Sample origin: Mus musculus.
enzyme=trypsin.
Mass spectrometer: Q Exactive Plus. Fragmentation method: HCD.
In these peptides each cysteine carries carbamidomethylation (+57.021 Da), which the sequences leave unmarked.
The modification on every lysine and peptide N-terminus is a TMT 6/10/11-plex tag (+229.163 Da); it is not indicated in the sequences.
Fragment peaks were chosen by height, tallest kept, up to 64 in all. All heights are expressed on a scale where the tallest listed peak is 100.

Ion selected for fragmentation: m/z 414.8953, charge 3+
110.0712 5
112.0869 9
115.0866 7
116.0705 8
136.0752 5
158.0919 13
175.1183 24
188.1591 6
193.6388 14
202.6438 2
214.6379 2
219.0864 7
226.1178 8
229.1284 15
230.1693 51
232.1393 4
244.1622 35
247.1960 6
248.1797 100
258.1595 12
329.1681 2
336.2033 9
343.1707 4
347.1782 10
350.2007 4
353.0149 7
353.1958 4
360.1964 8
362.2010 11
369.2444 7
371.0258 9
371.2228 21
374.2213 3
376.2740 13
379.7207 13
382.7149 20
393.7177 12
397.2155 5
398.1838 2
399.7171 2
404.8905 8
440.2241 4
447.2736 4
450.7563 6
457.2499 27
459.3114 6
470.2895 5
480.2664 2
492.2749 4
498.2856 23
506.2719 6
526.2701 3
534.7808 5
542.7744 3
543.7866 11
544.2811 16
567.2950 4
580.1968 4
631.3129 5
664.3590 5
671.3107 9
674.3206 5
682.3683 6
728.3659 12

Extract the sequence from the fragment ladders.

The precursor, m/z 414.8953 with charge state 3+, has neutral mass 1241.664 Da.

y ions, from the C-terminus, starting at water plus a proton (19.018):
y1 175.1183: +156.1005 = R
y2 232.1393: +57.0210 = G
y3 360.1964: +128.0571 = Q
y4 457.2499: +97.0535 = P
y5 544.2811: +87.0312 = S
y6 631.3129: +87.0318 = S
y7 728.3659: +97.0530 = P
Whole peptide (MH+) minus the last y ion: 514.31 = tentatively E + R, or V + W, after taking off the terminal +229.16, order unknown

Reading, N- to C-terminus: {514.31}PSSPQGR (unresolved stretches are given as masses).

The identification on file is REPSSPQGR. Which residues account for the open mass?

Gap 514.31 -> [TMT6plex]-RE (514.307)
The peptide's calculated mass is 1241.668 Da.

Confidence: 0.99
Peak labels:
175.12  y1+
232.14  y2+
360.20  y3+
457.25  y4+
229.13  y4++
544.28  y5+
631.31  y6+
728.37  y7+
193.64  b1++
258.16  b2++
350.20  b4++
393.72  b5++
506.27  b7++
534.78  b8++
158.09  y1-NH3+
343.17  y3-NH3+
440.22  y4-NH3+
526.27  y5-H2O+
498.29  b2-NH3+
682.37  b4-NH3+
112.09  immonium R-NH3
230.17  tag ion